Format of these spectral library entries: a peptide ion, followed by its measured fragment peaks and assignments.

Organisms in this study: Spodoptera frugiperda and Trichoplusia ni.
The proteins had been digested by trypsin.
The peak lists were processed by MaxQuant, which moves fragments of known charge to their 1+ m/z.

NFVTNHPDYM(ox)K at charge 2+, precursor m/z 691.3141
1) 120.0810  18 = F immonium
2) 123.5017  2
3) 129.1024  12 = y1-H2O
4) 130.0864  3 = y1-NH3
5) 147.1130  11 = y1
6) 153.5191  2
7) 169.4878  2
8) 173.1271  3
9) 175.0862  3
10) 181.2807  3
11) 181.8126  2
12) 217.0967  10
13) 219.1486  3
14) 234.1240  100 = a2
15) 262.1191  60 = b2
16) 276.1385  3 = y2-H2O
17) 283.0077  3
18) 294.1486  5 = y2
19) 343.1778  3 = b3-H2O
20) 344.1602  3 = b3-NH3
21) 353.1570  4 = internal TNH
22) 361.1879  31 = b3
23) 393.2122  9 = y3-CH4SO
24) 416.1376  3
25) 457.2112  13 = y3
26) 529.2658  3
27) 561.2711  3
28) 572.2402  4 = y4
29) 595.6293  3
30) 605.2926  43 = y5-CH4SO
31) 605.3912  3
32) 639.2863  5
33) 651.2996  9
34) 669.2926  58 = y5
35) 682.8151  4
36) 685.3351  6
37) 686.3528  3
38) 713.3333  16 = b6
39) 742.3536  3 = y6-CH4SO
40) 806.3517  11 = y6
41) 827.3608  5
42) 839.3546  3
43) 856.4042  6
44) 886.8970  3
45) 920.3925  5 = y7
46) 925.4180  10 = b8
47) 957.4385  49 = y8-CH4SO
48) 974.4122  5
49) 1021.4414  62 = y8
50) 1056.5134  41 = y9-CH4SO
51) 1060.4666  3
52) 1103.5002  3
53) 1120.5166  27 = y9
54) 1121.5051  16
55) 1125.2351  3
56) 1317.6238  22
Chance of being right: 0.99

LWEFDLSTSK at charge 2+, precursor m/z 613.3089
1) 130.0657  3
2) 132.0806  2
3) 136.0765  4
4) 138.9450  3
5) 141.1027  38
6) 144.0949  2
7) 147.1125  3 = y1
8) 149.0186  2
9) 159.0918  12 = W immonium
10) 166.2791  2
11) 171.3480  3
12) 187.0866  14
13) 209.9822  3
14) 222.0831  3
15) 229.1157  3
16) 239.0963  4
17) 245.7117  3
18) 272.1749  29 = a2
19) 299.0997  4
20) 300.0635  4
21) 300.1718  29 = b2
22) 316.1295  15 = internal WE
23) 335.1918  10 = y3
24) 355.0696  11
25) 356.0720  21
26) 357.0674  64
27) 374.1364  3 = internal EFD-H2O
28) 392.1456  4 = internal EFD
29) 401.2152  4 = a3
30) 422.2252  17 = y4
31) 489.2348  7
32) 535.3069  17 = y5
33) 549.9348  3
34) 602.3225  5
35) 650.3408  11 = y6
36) 797.4028  35 = y7
37) 908.4377  15 = y8-H2O
38) 926.4485  100 = y8
39) 1112.5277  18 = y9
Chance of being right: 0.99

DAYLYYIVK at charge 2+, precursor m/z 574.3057
1) 120.0810  10
2) 123.1167  10
3) 129.1024  5 = y1-H2O
4) 130.0856  2 = y1-NH3
5) 136.0759  100 = Y immonium
6) 141.0663  2
7) 147.1128  4 = y1
8) 159.0774  35 = a2
9) 159.0907  5
10) 175.1186  2
11) 176.0908  3
12) 185.1288  2
13) 187.0718  13 = b2
14) 207.1129  3
15) 216.0996  3
16) 216.1233  74
17) 221.1288  9
18) 246.1817  14 = y2
19) 249.1240  5
20) 249.1601  22 = internal YL-CO
21) 272.2592  2
22) 277.1539  23 = internal YL
23) 299.1375  4 = internal YY-CO
24) 305.1141  3
25) 327.1327  16 = internal YY
26) 350.1343  17 = b3
27) 359.2671  13 = y3
28) 360.1660  35
29) 376.2235  3 = internal YIV
30) 415.9216  3
31) 440.2176  42 = internal YLY
32) 457.1678  4
33) 458.1514  5
34) 475.1863  3
35) 522.3276  17 = y4
36) 529.2213  4
37) 539.2067  3
38) 539.3363  3
39) 546.2534  10
40) 553.3046  4 = internal LYYI
41) 556.2369  8
42) 557.2209  5
43) 603.2888  4
44) 685.3922  65 = y5
45) 798.4804  62 = y6
46) 906.4607  3
47) 961.5421  23 = y7
Chance of being right: 0.99

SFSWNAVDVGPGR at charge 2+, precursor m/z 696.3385
1) 120.0807  9 = F immonium
2) 120.1980  2
3) 125.1076  2
4) 127.4621  2
5) 129.1017  2
6) 129.4308  2
7) 130.0647  3
8) 159.0921  34 = W immonium
9) 175.1195  4 = y1
10) 178.2355  6
11) 193.5960  2
12) 201.1216  2
13) 207.1129  56 = a2
14) 212.4883  2
15) 228.1128  3
16) 235.1071  19 = b2
17) 246.1247  15 = internal SW-CO
18) 274.1188  16 = internal SW
19) 304.1295  5 = b3-H2O
20) 312.1649  3 = y3-NH3
21) 322.1405  5 = b3
22) 329.1925  10 = y3
23) 351.1727  2
24) 369.1897  9 = y4-NH3
25) 386.2148  37 = y4
26) 388.1588  4
27) 459.2000  4 = internal SWNA
28) 485.2839  66 = y5
29) 490.2104  4 = b4-H2O
30) 577.2409  2
31) 583.2878  3 = y6-NH3
32) 600.3120  56 = y6
33) 605.2433  4 = b5-NH3
34) 699.3806  54 = y7
35) 716.1545  3
36) 768.9146  3
37) 770.4207  60 = y8
38) 847.4561  3
39) 867.4272  5 = y9-NH3
40) 884.4581  100 = y9
41) 1070.5443  34 = y10
42) 1140.5667  4
43) 1157.5664  36 = y11
44) 1391.7462  32
Chance of being right: 0.99